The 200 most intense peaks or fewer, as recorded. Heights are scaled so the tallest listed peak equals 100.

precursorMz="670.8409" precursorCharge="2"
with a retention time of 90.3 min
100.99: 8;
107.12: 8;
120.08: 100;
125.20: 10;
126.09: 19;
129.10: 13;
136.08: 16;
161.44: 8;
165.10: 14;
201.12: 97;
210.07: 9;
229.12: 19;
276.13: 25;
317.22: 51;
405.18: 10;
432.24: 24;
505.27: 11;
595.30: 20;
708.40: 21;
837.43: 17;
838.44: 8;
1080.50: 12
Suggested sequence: DIFQEIYDK[+42.0106]K
Estimated probability: 0.98
Modified residues: acetylation on K9 | Bonds covered: 6 of 9 | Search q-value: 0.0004 | Taxon: Mus musculus | Order not fixed by the main ion series: D1-I2, F3-Q4, K9-K10
Interpreted peaks: immonium F (120.08); immonium K(ac)-NH3 (126.09); y1-H2O (129.10); immonium Y (136.08); a2 (201.12); b2 (229.12); int. FQ (276.13); y2 (317.22); int. FQE (405.18); y3 (432.24); y4 (595.30); y5 (708.40); y6 (837.43)

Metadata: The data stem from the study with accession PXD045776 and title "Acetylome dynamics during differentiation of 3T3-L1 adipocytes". The sample comes from Mus musculus. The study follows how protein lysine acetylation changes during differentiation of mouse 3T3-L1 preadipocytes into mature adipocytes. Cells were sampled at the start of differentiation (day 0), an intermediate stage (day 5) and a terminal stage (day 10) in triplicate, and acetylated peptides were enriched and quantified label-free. Sample details: strain: 3T3-L1; material: differentiating adipocyte cells; extract: acetyl-lysine peptide immunoaffinity enrichment. Protease for the digest: trypsin. The instrument used was Q Exactive HF.